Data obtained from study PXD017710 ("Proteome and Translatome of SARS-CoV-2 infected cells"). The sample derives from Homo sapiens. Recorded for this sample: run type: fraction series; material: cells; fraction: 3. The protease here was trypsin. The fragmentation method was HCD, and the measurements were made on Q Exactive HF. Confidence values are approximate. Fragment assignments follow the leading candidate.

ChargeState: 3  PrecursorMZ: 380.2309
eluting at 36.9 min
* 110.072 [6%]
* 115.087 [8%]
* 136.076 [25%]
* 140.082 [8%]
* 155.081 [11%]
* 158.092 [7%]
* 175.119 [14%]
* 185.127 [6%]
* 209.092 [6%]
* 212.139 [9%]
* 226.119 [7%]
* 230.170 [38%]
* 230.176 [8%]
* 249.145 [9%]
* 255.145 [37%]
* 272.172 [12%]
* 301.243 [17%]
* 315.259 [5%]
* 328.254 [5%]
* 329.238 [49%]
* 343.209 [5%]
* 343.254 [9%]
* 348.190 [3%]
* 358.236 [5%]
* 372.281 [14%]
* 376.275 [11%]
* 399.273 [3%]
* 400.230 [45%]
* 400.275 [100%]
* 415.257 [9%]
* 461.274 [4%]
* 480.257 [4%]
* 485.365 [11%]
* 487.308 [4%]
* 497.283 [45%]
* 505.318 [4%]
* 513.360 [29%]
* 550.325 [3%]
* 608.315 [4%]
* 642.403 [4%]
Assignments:
y1	175.119
y2	272.172
y3	343.209
y4	400.230
y5	497.283
y5²⁺	249.145
b1	329.238
b2	400.275
b3	513.360
b4	642.403
y1-NH3	158.092
y2-NH3	255.145
y5-NH3	480.257
y6-H2O	608.315
a1	301.243
a2	372.281
a3	485.365
int. PG	155.081
int. AI	185.127
int. PGA	226.119
cleaved tag	230.170
Peptide: [TMT6plex]-VAIEPGAPR (very strong)
Theoretical neutral mass: 1137.6709 Da
Intensity explained: 78%
Cleavages seen: 8 of 8
Protein: Sorbitol dehydrogenase (SORD, Q00796)
Protein positions: 92-100
Protein's organism: Homo sapiens
Observed mass: 1137.671 Da